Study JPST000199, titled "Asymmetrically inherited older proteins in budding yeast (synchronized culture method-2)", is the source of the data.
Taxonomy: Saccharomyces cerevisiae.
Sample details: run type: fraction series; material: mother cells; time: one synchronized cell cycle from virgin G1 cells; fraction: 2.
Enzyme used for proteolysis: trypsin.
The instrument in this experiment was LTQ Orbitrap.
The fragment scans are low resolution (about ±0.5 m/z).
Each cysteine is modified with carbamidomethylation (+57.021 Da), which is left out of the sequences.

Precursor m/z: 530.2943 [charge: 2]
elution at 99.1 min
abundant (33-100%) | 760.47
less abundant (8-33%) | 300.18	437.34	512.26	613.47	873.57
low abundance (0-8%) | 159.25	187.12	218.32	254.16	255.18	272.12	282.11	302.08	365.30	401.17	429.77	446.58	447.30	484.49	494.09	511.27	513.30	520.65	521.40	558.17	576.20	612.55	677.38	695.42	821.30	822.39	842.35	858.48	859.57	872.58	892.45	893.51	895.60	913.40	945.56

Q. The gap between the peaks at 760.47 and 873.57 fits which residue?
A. A residue mass of 113.08, that of leucine or isoleucine (L/I), matches the observed gap of 113.10.

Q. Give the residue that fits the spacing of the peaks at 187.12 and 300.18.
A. Delta = 113.06; match: leucine or isoleucine (L/I) (residue mass 113.08).

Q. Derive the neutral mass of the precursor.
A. Computed: 1058.574 Da. Method: (m/z − 1.00728) × 2.

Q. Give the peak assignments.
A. y4 484.49, y5 613.47, y6 760.47, y7 873.57, y7²⁺ 437.34, b2 187.12, b3 300.18, b4 447.30, b5 576.20, a2 159.25, a3 272.12, prec-H2O²⁺ 521.40

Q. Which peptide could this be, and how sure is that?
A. DAIFELFAK[+6.0201]
Estimated probability: 99%

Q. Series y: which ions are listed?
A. y4, y5, y6 and y7.

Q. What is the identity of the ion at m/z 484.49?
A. The peak at m/z 484.49 belongs to y4, i.e. the last 4 residues (LFAK), charge 1+.

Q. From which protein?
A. Nuclear localization sequence-binding protein (NSR1, P27476), residues 281 to 289.

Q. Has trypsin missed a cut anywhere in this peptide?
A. None were missed.